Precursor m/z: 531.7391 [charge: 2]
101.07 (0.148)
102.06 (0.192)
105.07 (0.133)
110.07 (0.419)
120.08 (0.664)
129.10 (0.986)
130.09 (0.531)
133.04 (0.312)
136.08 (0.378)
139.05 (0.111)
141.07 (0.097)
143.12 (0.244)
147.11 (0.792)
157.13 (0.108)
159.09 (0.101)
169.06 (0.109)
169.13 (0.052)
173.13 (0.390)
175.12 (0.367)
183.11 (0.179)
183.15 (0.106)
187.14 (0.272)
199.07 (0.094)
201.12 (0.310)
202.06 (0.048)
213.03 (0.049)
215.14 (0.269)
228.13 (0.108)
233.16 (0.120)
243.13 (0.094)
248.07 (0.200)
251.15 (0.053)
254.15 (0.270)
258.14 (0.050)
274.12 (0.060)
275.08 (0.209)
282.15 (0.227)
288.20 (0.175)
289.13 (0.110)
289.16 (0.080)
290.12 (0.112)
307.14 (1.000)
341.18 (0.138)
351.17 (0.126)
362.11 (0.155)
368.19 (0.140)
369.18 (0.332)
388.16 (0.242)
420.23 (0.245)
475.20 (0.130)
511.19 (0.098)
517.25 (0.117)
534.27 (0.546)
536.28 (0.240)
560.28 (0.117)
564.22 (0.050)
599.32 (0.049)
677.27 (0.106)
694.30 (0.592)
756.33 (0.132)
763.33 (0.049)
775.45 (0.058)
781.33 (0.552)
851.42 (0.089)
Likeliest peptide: (pyro)-QGLSC(cam)NLC(cam)K (prob. 0.99)
Molecular formula: C42H71N13O15S2
Theoretical neutral mass: 1061.4634 Da
Error: +0.2 ppm
Cleavages seen: 7 of 8
Precursor neutral mass: 1061.464 Da
Order not fixed by the main ion series: Q1-G2
Identified fragments: {"y1+": 147.11, "y2+": 307.14, "y3+": 420.23, "y4+": 534.27, "y5+": 694.30, "y6+": 781.33, "b2+": 169.06, "b3+": 282.15, "b4+": 369.18, "b7+": 756.33, "y1-H2O+": 129.10, "y1-NH3+": 130.09, "y2-H2O+": 289.13, "y2-NH3+": 290.12, "y4-NH3+": 517.25, "y5-NH3+": 677.27, "y6-H2O+": 763.33, "b4-H2O+": 351.17, "b5-H2O+": 511.19, "a2+": 141.07, "a3+": 254.15, "a4+": 341.18, "int. LS-CO": 173.13, "int. LS-H2O": 183.11, "int. LS": 201.12, "int. NL": 228.13, "int. SC(cam)": 248.07, "int. GLS": 258.14, "int. LC(cam)": 274.12, "int. C(cam)N": 275.08, "int. SC(cam)N": 362.11, "int. C(cam)NL": 388.16, "int. LSC(cam)N": 475.20, "imm(Q)": 101.07, "imm(C(cam))": 133.04}

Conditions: The sample material stems from Homo sapiens. The study maps proteome changes in primary human peripheral blood mononuclear cells after inflammatory stimulation and after additional treatment with the anti-inflammatory drug dexamethasone. This dataset holds only the cytoplasmic protein fractions of stimulated, dexamethasone-treated cells from three donors, each measured in several runs. Sample conditions: material: peripheral blood mononuclear cells; treatment: inflammatory stimulation plus dexamethasone; extract: cytoplasmic proteins. Proteolytic enzyme: trypsin. MS/MS fragmentation: HCD.